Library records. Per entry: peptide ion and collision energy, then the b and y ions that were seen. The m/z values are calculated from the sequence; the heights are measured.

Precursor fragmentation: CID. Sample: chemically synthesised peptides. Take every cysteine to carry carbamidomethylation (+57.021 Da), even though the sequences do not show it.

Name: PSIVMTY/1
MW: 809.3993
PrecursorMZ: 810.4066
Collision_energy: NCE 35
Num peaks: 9
283.129 8 y2+
298.176 24 b3+
397.245 65 b4+
414.169 4 y3+
513.238 11 y4+
528.285 82 b5+
626.322 3 y5+
629.333 100 b6+
713.354 1 y6+

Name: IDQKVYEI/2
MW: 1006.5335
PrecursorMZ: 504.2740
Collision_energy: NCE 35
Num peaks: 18
229.118 25 b2+
243.140 30 b4++
261.145 11 y2+
292.674 14 b5++
357.177 11 b3+
374.205 5 b6++
390.219 8 y6++
424.208 39 y3+
438.727 100 b7++
447.732 8 y7++
485.272 12 b4+
523.276 5 y4+
584.340 25 b5+
651.371 18 y5+
747.404 44 b6+
779.430 51 y6+
876.446 99 b7+
894.457 25 y7+

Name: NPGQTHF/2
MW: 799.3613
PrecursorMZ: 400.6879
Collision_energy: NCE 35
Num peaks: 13
166.086 14 y1+
212.103 13 b2+
266.629 1 y4++
269.124 6 b3+
295.140 4 y5++
303.145 7 y2+
318.148 11 b6++
343.666 100 y6++
404.193 2 y3+
532.251 7 y4+
589.273 34 y5+
635.290 7 b6+
686.326 3 y6+

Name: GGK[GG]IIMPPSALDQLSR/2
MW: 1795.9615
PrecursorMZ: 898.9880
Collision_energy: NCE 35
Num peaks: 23
357.188 5 b3+
470.272 12 b4+
503.294 3 y4+
542.293 1 y10++
583.356 14 b5+
618.321 2 y5+
711.874 1 b13++
714.397 62 b6+
731.405 2 y6+
802.442 2 y7+
811.449 3 b7+
841.967 9 y14++
870.477 6 y15++
889.474 6 y8+
986.527 4 y9+
995.534 1 b9+
1066.571 2 b10+
1083.579 100 y10+
1179.655 1 b11+
1214.620 29 y11+
1294.682 2 b12+
1327.704 16 y12+
1440.788 5 y13+

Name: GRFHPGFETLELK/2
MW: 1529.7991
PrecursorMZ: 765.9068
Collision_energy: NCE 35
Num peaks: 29
260.197 7 y2+
326.669 2 b6++
361.198 2 b3+
389.239 2 y3+
464.725 4 b8++
498.257 41 b4+
502.324 4 y4+
515.249 9 b9++
571.791 7 b10++
585.811 1 y10++
595.310 2 b5+
603.371 9 y5+
636.312 100 b11++
652.331 4 b6+
659.346 2 y11++
692.854 55 b12++
732.414 8 y6+
737.396 7 y12++
799.400 6 b7+
879.482 2 y7+
928.442 15 b8+
936.504 3 y8+
1029.490 3 b9+
1033.556 32 y9+
1142.574 10 b10+
1170.615 2 y10+
1271.617 31 b11+
1317.684 3 y11+
1384.701 9 b12+

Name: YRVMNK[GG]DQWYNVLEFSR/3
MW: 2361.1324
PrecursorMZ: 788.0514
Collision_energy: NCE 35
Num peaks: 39
262.151 3 y2+
320.172 7 b2+
332.665 1 b5++
375.711 2 y6++
409.219 17 y3+
419.240 4 b3+
453.734 3 b6++
511.248 6 b7++
514.264 2 y8++
538.262 36 y4+
550.281 18 b4+
575.277 9 b8++
607.304 1 y9++
651.346 88 y5+
664.324 17 b5+
668.317 20 b9++
671.333 3 y10++
728.846 3 y11++
749.848 2 b10++
750.414 100 y6+
806.870 8 b11++
849.915 3 y12++
856.404 29 b12++
864.457 64 y7+
906.461 9 b6+
912.946 25 b13++
972.457 8 y14++
977.467 16 b14++
1021.488 14 b7+
1021.991 9 y15++
1027.521 47 y8+
1051.002 9 b15++
1094.518 5 b16++
1100.042 1 y16++
1149.547 8 b8+
1213.600 14 y9+
1335.626 2 b9+
1341.659 2 y10+
1456.686 2 y11+

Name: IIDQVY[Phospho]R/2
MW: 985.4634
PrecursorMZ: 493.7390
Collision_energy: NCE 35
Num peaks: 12
227.175 19 b2+
342.202 7 b3+
380.655 5 y5++
418.149 15 y2+
437.197 5 y6++
470.261 5 b4+
517.217 12 y3+
569.329 6 b5+
645.276 5 y4+
760.303 100 y5+
812.359 1 b6+
873.387 5 y6+

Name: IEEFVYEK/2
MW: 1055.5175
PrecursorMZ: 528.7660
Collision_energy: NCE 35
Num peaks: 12
243.134 34 b2+
276.155 2 y2+
372.177 8 b3+
439.219 10 y3+
519.245 9 b4+
538.287 6 y4+
618.313 4 b5+
685.356 21 y5+
781.377 1 b6+
814.398 100 y6+
910.419 2 b7+
943.441 15 y7+

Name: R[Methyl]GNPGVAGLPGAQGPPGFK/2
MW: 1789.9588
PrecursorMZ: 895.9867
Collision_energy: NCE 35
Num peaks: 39
294.181 1 y2+
342.188 6 b3+
351.203 2 y3+
418.741 4 b9++
429.727 1 y9++
439.241 1 b4+
448.255 9 y4+
496.263 2 b5+
531.296 2 b12++
545.308 30 y5+
595.331 11 b6+
602.330 38 y6+
623.836 9 b14++
666.368 9 b7+
672.363 5 b15++
720.889 2 b16++
723.390 7 b8+
725.396 3 y16++
730.388 6 y7+
749.400 4 b17++
782.418 2 y17++
801.425 8 y8+
822.934 7 b18++
836.474 100 b9+
858.447 5 y9+
933.526 2 b10+
955.500 81 y10+
990.548 6 b11+
1061.585 23 b12+
1068.584 5 y11+
1125.605 12 y12+
1189.644 57 b13+
1196.642 13 y13+
1246.665 58 b14+
1295.711 2 y14+
1343.718 4 b15+
1449.785 9 y16+
1497.792 4 b17+
1644.860 3 b18+